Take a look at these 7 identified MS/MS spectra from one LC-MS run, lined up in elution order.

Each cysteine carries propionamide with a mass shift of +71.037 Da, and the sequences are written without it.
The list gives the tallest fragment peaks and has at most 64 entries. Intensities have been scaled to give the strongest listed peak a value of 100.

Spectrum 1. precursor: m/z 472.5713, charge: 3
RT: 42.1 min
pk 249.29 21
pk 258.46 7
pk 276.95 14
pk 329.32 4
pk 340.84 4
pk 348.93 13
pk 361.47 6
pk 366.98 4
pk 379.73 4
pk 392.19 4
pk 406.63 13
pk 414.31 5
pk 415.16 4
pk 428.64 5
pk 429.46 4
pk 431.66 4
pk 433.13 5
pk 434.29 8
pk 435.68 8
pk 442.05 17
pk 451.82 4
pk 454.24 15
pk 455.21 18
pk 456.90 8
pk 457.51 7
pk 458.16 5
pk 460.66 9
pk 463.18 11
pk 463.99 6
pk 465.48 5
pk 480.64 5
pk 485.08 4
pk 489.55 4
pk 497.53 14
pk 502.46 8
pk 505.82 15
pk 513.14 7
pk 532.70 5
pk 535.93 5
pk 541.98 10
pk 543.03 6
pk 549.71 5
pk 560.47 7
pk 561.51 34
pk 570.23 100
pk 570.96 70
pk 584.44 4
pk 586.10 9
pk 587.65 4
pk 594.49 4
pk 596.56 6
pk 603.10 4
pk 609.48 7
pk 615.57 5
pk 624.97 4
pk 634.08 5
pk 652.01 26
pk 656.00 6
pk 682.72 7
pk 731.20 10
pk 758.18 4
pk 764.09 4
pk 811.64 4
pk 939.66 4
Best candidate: LYEQADM[Oxidation]FVKR, probability 0.99
Marked peaks: {"249.29": "a2", "276.95": "b2", "348.93": "y5++", "406.63": "y6++", "434.29": "b7++", "442.05": "y7++", "505.82": "y8++", "561.51": "y9-H2O++", "570.23": "y9++", "652.01": "y10++"}

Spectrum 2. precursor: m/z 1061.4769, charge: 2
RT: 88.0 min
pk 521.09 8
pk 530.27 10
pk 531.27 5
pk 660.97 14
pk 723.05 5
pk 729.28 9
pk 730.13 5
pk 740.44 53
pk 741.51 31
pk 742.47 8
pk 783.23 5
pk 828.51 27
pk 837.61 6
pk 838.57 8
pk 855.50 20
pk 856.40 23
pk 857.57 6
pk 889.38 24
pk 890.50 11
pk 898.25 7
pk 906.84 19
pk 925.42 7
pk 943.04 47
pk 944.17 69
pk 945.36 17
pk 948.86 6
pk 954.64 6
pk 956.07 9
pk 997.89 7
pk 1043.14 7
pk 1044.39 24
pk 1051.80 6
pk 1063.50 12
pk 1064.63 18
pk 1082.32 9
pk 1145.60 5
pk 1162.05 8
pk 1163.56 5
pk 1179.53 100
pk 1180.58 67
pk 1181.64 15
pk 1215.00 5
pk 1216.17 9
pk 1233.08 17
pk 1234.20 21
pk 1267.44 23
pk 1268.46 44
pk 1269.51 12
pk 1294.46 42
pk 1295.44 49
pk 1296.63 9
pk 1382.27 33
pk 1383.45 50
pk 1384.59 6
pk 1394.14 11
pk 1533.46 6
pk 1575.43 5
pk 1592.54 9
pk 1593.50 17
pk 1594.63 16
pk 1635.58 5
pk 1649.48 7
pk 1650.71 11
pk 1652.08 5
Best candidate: YFCDEVDPQVDPLGPDNK, probability 0.99
Marked peaks: {"530.27": "y5", "729.28": "b5", "730.13": "b5 iso1", "740.44": "y7", "741.51": "y7 iso1", "855.50": "y8", "906.84": "y16++", "925.42": "b7-H2O", "943.04": "b7", "954.64": "y9", "1082.32": "y10", "1179.53": "y11", "1180.58": "y11 iso1", "1267.44": "b10", "1294.46": "y12", "1382.27": "b11", "1575.43": "b13-NH3", "1592.54": "b13", "1649.48": "b14"}

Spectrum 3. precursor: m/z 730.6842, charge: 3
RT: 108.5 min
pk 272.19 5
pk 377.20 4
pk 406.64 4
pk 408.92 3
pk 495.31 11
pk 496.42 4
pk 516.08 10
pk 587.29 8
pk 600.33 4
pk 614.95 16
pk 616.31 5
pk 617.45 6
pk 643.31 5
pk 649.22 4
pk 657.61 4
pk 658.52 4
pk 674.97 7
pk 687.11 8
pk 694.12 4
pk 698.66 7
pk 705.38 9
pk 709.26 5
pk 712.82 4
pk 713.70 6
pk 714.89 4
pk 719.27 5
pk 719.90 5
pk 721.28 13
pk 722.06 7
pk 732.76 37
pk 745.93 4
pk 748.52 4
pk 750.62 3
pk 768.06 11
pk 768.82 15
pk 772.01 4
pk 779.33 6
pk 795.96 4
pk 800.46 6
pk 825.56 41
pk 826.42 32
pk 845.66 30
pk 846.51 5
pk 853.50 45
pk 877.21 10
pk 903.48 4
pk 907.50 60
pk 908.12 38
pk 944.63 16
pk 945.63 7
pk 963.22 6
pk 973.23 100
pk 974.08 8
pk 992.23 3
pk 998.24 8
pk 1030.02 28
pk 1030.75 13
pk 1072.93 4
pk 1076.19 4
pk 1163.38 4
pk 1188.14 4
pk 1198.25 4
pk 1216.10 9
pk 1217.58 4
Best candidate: MNMYDPFVYEQAAKNLQK, probability 0.90
Marked peaks: {"377.20": "b3", "687.11": "y17+++", "719.90": "y12++", "768.82": "y13++", "825.56": "y14++", "907.50": "y15++", "973.23": "y16++", "1030.02": "y17++"}

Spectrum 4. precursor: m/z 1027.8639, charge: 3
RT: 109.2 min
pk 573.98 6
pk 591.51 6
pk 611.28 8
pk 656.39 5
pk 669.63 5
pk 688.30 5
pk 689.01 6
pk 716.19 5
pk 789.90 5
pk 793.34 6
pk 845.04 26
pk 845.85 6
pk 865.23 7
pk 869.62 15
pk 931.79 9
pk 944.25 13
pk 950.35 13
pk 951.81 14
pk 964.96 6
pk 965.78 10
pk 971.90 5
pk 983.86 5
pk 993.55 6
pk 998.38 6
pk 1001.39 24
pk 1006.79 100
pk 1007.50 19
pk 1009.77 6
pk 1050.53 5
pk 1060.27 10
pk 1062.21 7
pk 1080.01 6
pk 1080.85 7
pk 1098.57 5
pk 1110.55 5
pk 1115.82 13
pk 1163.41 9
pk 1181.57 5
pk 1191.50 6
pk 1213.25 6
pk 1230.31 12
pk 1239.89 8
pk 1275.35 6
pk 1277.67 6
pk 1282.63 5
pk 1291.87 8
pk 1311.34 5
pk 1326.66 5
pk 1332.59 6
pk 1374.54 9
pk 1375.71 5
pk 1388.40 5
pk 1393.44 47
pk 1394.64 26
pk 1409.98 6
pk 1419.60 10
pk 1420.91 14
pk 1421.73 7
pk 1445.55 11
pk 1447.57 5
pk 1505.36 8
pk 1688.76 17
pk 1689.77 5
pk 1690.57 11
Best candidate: STTGEKTM[Oxidation]LDTLVPAVETLKSAYEGGAAPK, probability 0.90
Marked peaks: {"611.28": "y7-H2O", "845.04": "y17++", "869.62": "y25+++", "931.79": "y27+++", "950.35": "y10", "1001.39": "y20++", "1115.82": "y22++", "1163.41": "b11-H2O", "1181.57": "b11", "1191.50": "y12", "1393.44": "b13", "1419.60": "b28++", "1688.76": "y17", "1689.77": "y17 iso1"}

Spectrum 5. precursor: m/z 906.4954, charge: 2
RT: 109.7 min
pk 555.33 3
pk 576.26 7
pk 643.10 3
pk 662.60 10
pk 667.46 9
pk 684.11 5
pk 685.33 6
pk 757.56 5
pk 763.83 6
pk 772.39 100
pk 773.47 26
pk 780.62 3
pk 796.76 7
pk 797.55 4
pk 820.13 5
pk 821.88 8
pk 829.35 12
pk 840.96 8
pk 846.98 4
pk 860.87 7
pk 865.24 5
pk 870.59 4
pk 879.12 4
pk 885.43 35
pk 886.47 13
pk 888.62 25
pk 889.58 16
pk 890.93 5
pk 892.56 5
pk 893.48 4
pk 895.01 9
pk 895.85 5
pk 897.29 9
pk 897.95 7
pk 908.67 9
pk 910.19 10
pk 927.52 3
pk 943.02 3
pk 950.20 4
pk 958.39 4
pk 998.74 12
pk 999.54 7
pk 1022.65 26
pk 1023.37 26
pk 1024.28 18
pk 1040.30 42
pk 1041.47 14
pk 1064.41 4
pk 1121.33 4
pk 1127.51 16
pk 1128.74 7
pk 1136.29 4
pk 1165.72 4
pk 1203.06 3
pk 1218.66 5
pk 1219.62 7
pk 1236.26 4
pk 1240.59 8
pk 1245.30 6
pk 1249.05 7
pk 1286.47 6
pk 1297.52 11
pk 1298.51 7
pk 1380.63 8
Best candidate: GLENTGLELLPVDNISK, probability 0.99
Marked peaks: {"576.26": "y5", "685.33": "b7", "772.39": "y7", "773.47": "y7 iso1", "885.43": "y8", "886.47": "y8 iso1", "897.29": "parent-H2O++", "927.52": "b9", "1022.65": "b10-H2O", "1023.37": "b10-NH3", "1024.28": "b10-NH3 iso1", "1040.30": "b10", "1041.47": "b10 iso1", "1127.51": "y10", "1218.66": "b12-H2O", "1219.62": "b12-NH3", "1240.59": "y11", "1297.52": "y12", "1298.51": "y12 iso1", "1380.63": "y13-H2O"}

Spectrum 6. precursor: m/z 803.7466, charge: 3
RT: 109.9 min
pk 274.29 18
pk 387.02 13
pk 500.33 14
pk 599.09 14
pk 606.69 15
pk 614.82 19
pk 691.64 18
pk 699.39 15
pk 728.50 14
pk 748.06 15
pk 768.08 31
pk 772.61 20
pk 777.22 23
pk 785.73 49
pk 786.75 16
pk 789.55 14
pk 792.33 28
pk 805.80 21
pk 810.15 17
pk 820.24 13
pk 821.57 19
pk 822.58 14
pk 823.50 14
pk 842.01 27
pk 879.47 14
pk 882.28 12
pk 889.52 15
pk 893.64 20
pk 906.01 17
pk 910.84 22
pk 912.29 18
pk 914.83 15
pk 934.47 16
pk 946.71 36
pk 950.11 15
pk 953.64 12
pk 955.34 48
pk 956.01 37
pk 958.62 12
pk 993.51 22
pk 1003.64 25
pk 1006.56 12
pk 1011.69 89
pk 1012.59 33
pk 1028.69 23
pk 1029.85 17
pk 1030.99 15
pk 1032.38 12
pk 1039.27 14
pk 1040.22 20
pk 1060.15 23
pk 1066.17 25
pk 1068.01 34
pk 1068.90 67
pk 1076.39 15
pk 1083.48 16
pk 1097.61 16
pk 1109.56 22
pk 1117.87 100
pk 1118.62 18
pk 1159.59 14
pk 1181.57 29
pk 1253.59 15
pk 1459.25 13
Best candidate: VYFTAEEAKAAAENGEEVILVR, probability 0.99
Marked peaks: {"274.29": "y2", "500.33": "y4", "614.82": "y11++", "691.64": "b13++", "728.50": "y6", "768.08": "b15-H2O++", "777.22": "b15++ or y15-NH3++", "785.73": "y15++", "946.71": "b18-H2O++", "950.11": "y18++", "955.34": "b18++", "1011.69": "b19++ or y9-NH3", "1028.69": "y9", "1029.85": "y9 iso1", "1068.90": "b20++", "1117.87": "b21++", "1181.57": "b11"}

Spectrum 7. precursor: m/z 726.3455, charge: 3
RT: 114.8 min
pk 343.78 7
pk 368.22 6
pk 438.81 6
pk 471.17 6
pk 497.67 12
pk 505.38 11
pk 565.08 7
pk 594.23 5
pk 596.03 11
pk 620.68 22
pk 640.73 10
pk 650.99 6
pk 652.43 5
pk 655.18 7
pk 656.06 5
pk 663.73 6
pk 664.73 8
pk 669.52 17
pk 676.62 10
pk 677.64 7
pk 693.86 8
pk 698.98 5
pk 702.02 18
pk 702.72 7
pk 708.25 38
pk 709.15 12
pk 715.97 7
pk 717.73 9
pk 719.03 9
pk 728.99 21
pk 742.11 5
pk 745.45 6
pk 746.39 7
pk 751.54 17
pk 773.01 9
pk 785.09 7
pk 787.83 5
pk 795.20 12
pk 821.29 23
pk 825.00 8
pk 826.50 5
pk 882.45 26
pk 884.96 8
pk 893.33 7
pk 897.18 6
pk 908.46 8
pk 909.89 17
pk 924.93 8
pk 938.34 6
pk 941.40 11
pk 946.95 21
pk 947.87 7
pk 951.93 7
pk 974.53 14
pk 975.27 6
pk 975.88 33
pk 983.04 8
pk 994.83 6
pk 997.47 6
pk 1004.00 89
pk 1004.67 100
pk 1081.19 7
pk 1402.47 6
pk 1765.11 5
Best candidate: GIGGEDFVYFVHSYYAQPK, probability 0.99
Marked peaks: {"497.67": "y8++", "620.68": "y10++", "650.99": "y16+++", "652.43": "b12-H2O++", "702.02": "y11++", "751.54": "y12++", "825.00": "y13++", "882.45": "y14++", "938.34": "b9", "946.95": "y15++", "975.88": "y16++", "1004.00": "y17++"}

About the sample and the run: Source organism: Eubacterium maltosivorans. Sample conditions: material: cells; time: late exponential phase. The peptides come from proteins digested with trypsin. These are CID spectra acquired on LTQ Orbitrap. Fragment m/z values are accurate only to about 0.5.